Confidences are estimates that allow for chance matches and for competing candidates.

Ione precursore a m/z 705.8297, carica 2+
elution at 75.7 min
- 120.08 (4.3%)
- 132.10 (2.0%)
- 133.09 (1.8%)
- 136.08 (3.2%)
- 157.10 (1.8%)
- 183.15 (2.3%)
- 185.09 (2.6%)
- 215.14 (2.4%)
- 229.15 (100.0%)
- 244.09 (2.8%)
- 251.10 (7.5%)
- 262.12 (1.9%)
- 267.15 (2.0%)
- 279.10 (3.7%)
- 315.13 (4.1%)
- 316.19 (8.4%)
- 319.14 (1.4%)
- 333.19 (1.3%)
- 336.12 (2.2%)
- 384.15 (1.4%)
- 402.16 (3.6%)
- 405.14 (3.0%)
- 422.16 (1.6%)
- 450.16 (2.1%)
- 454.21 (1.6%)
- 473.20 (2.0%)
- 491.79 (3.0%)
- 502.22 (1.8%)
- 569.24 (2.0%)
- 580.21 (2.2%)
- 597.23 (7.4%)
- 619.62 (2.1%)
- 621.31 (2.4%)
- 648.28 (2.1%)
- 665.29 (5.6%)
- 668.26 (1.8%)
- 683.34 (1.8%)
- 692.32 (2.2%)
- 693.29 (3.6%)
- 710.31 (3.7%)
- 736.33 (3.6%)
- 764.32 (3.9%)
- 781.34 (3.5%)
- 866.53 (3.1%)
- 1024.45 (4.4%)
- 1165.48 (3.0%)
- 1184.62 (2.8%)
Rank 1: DYGNFLANEASPL
Estimated confidence: very high, 99%
Mods: none | Molecular formula: C63H91N15O22 | Precursor error: -1.0 ppm | From protein: V-type proton ATPase subunit d 1 (ATP6V0D1, P61421) | Residues: 53-65 | Measured neutral mass: 1409.645 Da | Residues the ladder does not order: D1-Y2, A7-E9
Fragment annotation: 132.10 = y1; 229.15 = y2; 316.19 = y3; 279.10 = b2; 336.12 = b3; 450.16 = b4; 597.23 = b5; 710.31 = b6; 1024.45 = b9; 683.34 = y7-H2O; 580.21 = b5-NH3; 693.29 = b6-NH3; 764.32 = b7-NH3; 1165.48 = b11-NH3; 251.10 = a2; 157.10 = internal-SP-CO; 185.09 = internal-SP; 244.09 = internal-NE; 262.12 = internal-NF; 315.13 = internal-ANE; 319.14 = internal-GNF; 402.16 = internal-NEAS; 120.08 = imm. F; 136.08 = imm. Y

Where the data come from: Sample from Homo sapiens. Sample details: strain: C1R.B*07:02; material: B-lymphoblastoid cells; genotype: transfected with HLA-B*07:02; treatment: uninfected; extract: HLA class I peptides immunopurified with W6/32 antibody; fraction: pool 4. Note that the peptides were measured with no protease digestion. Data acquired on Q Exactive.